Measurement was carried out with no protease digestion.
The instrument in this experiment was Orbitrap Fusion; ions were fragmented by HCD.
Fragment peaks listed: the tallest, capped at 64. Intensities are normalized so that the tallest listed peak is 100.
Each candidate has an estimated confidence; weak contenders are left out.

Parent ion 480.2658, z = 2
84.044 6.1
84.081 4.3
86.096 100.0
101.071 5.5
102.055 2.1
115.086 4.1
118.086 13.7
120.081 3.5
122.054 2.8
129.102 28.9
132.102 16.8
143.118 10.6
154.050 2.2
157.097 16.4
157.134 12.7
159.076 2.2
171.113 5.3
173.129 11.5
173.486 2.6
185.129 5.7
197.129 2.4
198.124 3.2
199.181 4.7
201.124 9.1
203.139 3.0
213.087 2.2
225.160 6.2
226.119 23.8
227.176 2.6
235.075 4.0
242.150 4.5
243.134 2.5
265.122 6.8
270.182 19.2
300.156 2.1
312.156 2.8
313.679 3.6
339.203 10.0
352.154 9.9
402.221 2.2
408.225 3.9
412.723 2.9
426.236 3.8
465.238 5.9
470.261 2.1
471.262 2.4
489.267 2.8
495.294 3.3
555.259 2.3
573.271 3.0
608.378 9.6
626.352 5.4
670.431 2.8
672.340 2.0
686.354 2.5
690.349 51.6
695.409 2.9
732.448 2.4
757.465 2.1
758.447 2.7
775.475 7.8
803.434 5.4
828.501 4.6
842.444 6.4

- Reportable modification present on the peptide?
  Yes. Modification(s): oxidation on M8.

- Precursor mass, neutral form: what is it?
  By the relation M = (m/z − 1.00728) × 2, M is 958.517 Da.

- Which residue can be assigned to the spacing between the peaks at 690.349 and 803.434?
  It works out to 113.085, which fits leucine or isoleucine (L/I) (residue mass 113.084).

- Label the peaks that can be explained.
  86.096 immonium L/I
690.349 y6
129.102 a2
226.119 int. PQ
270.182 b3
157.097 b2
118.086 y1
339.203 int. LPQ
352.154 y3
608.378 b6
201.124 y2-CH4SO
265.122 y2
842.444 b8
84.044 immonium Q-NH3
465.238 y4
101.071 immonium Q
626.352 y6-CH4SO
803.434 y7
242.150 int. QL
235.075 int. SM[Oxidation]
426.236 int. PQLS
495.294 b5
198.124 int. PQ-CO
573.271 int. PQLSM[Oxidation]
695.409 b7
471.262 prec-H2O^2
672.340 y6-H2O

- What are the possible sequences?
  GVLPQLSM[Oxidation]V
Confidence: 99%
Apparently also in the isolation window: AIMKIISAL [z=2] - y1 132.102, b2 185.129, y2 203.139, b6 670.431, b7 757.465, y7 775.475, b8 828.501